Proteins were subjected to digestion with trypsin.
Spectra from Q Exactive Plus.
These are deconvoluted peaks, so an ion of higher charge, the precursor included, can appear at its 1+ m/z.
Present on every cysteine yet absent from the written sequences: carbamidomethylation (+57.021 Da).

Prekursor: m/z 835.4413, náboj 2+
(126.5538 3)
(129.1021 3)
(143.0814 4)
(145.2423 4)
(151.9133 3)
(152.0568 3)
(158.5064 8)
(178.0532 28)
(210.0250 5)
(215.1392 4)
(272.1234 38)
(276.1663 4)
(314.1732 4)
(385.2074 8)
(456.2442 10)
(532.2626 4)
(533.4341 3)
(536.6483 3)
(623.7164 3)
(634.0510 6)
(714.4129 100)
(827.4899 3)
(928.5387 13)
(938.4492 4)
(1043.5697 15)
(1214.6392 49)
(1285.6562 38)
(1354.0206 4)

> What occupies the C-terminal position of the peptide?
The residue is arginine (R).

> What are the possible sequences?
1. AAELAGNDTIPVEITR [0.99]

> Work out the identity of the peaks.
276.1663 is y2; 714.4129 is y6; 827.4899 is y7; 928.5387 is y8; 1043.5697 is y9; 1214.6392 is y11; 143.0814 is b2; 272.1234 is b3; 385.2074 is b4; 456.2442 is b5; 938.4492 is b10-H2O; 215.1392 is int. TI

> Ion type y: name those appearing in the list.
y2, y6, y7, y8, y9 and y11.

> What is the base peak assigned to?
The ion observed at m/z 714.4129 is y6. It represents the last 6 residues (PVEITR), charge 1+.